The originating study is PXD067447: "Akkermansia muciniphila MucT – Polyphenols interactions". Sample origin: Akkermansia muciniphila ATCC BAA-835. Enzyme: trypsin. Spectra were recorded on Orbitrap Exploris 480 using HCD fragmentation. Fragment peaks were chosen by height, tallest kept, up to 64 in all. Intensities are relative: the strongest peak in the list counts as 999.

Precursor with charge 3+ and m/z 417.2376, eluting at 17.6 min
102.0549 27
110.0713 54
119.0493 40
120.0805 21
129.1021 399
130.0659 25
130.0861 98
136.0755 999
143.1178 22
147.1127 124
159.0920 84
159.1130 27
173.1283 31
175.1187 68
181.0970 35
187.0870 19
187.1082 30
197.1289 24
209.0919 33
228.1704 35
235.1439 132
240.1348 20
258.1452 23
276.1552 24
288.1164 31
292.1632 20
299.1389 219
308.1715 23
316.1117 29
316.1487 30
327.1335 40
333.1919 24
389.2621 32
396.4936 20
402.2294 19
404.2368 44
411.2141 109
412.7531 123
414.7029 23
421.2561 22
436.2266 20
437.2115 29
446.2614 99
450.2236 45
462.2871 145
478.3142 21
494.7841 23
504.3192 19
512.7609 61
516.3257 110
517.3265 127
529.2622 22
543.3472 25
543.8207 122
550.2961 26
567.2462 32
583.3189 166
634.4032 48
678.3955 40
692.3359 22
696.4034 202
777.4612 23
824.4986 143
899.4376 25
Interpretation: YYVKIHGLEK (prob. 99%)
Formula: C60H92N14O15 | Calculated mass: 1248.6867 Da | Mass error: +3.4 ppm | Cleavages seen: 8 of 9 | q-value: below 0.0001 | Protein match: Uncharacterized protein (Amuc_1144, B2UR85) | Species: Akkermansia muciniphila | Neutral mass: 1248.691 Da | Order not shown by the fragments: G7-L8
Fragment annotation:
136.0755: imm. Y
129.1021: y1-18
299.1389: a2
696.4034: y6
583.3189: y5
462.2871: y8^2
824.4986: y7
147.1127: y1
412.7531: y7^2
543.8207: y9^2
446.2614: y4
130.0861: y1-17
110.0713: imm. H
404.2368: y7-17^2
327.1335: b2
678.3955: y6-18
228.1704: VK internal
437.2115: HGLE internal
102.0549: imm. E
130.0659: y2-17^2
276.1552: y2
308.1715: IHG internal
258.1452: y2-18
421.2561: IHGL internal
478.3142: VKIH internal
292.1632: y5^2
504.3192: YVKI internal